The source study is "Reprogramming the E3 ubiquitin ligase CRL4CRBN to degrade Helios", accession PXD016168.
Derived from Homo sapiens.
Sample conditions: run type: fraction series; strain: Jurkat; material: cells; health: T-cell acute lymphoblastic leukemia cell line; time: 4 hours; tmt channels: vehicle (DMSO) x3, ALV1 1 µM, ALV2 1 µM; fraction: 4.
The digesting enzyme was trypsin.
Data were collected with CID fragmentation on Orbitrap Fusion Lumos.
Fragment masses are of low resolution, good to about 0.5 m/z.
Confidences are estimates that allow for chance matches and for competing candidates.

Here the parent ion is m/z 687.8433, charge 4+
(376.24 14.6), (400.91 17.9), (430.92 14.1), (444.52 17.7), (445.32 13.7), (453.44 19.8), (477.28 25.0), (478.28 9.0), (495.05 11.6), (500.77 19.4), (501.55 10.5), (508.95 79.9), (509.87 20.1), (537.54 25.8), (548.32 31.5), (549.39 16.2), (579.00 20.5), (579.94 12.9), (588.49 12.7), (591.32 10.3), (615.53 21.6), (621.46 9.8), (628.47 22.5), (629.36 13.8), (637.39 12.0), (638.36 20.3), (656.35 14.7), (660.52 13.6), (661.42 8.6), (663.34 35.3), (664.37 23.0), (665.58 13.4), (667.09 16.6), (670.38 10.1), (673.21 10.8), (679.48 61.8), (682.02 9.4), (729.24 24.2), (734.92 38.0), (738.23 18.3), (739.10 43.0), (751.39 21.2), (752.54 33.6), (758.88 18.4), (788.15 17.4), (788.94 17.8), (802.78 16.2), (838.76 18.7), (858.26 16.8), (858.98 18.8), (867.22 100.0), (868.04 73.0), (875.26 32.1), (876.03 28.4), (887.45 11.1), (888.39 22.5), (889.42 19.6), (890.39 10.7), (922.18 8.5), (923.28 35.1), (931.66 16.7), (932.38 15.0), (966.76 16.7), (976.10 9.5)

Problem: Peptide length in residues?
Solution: Residues: 20.

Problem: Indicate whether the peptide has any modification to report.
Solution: Yes, modified as follows: a TMT 6/10/11-plex tag on the N-terminus, carbamidomethylation on C4, carbamidomethylation on C12 and a TMT 6/10/11-plex tag on K20.

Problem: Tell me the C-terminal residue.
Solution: It is lysine (K).

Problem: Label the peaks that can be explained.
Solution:
y1+	376.24
y2+	477.28
y3+	548.32
y4+	663.34
y6+	887.45
y10++	682.02
y12++	788.15
y14++	867.22
b3+	591.32
b4+	751.39
b5+	888.39
b6++	508.95
b9++	637.39
b13++	875.26
y2+ isotope	478.28

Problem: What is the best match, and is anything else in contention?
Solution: [+229.1629]-DFVC[+57.0215]HQGTVLSC[+57.0215]DISHDATK[+229.1629]
Match confidence: secure